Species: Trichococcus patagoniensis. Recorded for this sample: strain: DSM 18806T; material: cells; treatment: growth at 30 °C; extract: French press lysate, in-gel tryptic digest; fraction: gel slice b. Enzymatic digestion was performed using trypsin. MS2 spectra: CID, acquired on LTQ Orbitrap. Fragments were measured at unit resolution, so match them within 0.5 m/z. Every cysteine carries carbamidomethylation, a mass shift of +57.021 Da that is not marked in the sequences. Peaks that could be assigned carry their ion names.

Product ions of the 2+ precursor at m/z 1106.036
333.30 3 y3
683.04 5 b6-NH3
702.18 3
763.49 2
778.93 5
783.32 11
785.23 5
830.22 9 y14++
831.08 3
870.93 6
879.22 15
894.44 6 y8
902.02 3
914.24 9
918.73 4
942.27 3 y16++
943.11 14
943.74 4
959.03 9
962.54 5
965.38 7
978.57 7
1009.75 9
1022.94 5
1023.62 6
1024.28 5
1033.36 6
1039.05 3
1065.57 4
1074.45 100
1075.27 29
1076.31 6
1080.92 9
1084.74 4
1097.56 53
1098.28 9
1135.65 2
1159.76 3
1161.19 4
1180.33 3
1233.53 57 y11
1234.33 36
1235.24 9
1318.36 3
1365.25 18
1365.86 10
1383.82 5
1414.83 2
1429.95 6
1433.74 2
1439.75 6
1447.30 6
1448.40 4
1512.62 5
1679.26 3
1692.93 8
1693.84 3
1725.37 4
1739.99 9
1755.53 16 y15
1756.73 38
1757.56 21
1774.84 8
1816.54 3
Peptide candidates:
1. [-17.0265]-QTDKPFMM[+15.9949]PIEDVFSITGR | 60%
2. [-17.0265]-QTDKPFM[+15.9949]MPIEDVFSITGR | 35%
The doubt is over which residue is modified.
From protein: Elongation factor Tu (tuf, A0A2T5IP87); Species: Trichococcus patagoniensis; Precursor neutral mass: 2210.057 Da